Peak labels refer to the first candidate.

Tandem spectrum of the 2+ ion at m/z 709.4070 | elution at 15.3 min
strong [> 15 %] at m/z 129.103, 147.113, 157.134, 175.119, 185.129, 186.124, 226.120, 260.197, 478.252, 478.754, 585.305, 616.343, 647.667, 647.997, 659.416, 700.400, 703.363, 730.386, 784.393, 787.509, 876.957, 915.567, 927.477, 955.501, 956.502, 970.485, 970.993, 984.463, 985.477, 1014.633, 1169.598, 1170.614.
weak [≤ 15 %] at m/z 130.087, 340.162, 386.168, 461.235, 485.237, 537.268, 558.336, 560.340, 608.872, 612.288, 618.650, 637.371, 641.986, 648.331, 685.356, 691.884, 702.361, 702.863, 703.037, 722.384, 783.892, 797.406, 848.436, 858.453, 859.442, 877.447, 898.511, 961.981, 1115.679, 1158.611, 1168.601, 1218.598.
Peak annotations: 147.11 y1 | 260.20 y2 | 560.34 y5 | 659.42 y6 | 787.51 y7 | 915.57 y8 | 1014.63 y9 | 1115.68 y10 | 558.34 y10++ | 608.87 y11++ | 637.37 y12++ | 858.45 b9 | 1158.61 b12 | 129.10 y1-H2O | 130.09 y1-NH3 | 386.17 b5-H2O | 485.24 b6-H2O | 955.50 b10-NH3 | 478.25 b10-NH3++ | 700.40 precursor-H2O++
Ranked matches:
1. GSGTTVQKVNSVLK (confidence 99%)
Mods: none; Formula: C60H108N18O21; Theoretical neutral mass: 1416.7936 Da; Protein match: Signal recognition particle protein (ffh, A0A1M6KU80); Protein positions: 396-409; Measured neutral mass: 1416.799 Da; Stretches of unproven order: G1-S2, N10-V12

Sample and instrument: This one is from Desulfofundulus sp. TPOSR. Conditions of this sample: strain: TPOSR (DSM 110707); genome: GCF_011393055.1; material: cells; treatment: lactate (20 mM) as electron donor; time: mid-exponential phase. Proteolysis: trypsin. Measured on Orbitrap Exploris 480 (HCD).